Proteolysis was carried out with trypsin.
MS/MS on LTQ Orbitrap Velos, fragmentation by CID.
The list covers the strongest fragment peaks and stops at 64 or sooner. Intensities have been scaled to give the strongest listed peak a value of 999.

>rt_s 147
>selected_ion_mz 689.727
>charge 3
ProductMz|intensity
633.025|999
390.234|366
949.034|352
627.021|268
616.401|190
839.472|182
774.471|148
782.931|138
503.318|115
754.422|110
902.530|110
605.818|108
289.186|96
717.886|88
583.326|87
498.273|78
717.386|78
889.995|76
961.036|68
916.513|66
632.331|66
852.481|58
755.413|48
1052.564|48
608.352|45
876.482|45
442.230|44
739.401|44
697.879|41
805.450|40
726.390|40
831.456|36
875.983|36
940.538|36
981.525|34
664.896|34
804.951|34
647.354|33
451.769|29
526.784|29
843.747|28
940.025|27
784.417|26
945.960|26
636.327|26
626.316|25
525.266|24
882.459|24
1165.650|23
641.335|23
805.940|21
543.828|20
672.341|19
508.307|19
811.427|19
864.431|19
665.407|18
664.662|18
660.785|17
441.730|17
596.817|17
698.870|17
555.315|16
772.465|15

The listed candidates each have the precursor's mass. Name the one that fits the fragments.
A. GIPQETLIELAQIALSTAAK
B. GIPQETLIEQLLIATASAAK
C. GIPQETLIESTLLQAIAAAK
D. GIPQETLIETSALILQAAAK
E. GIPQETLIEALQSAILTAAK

The peptide is GIPQETLIEALQSAILTAAK (E).

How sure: 99%
Explained peaks: y18^3 633.025 | y4 390.234 | y18^2 949.034 | y6 616.401 | y8 774.471 | y5 503.318 | y9 902.530 | y3 289.186 | b8 852.481 | b10 1052.564 | y12^2 608.352 | internal EALQ 442.230 | b7 739.401 | b9 981.525 | y13^2 664.896 | y9^2 451.769 | y18-18^2 940.025 | b6 626.316 | b5 525.266 | b11 1165.650 | y11^2 543.828 | y10^2 508.307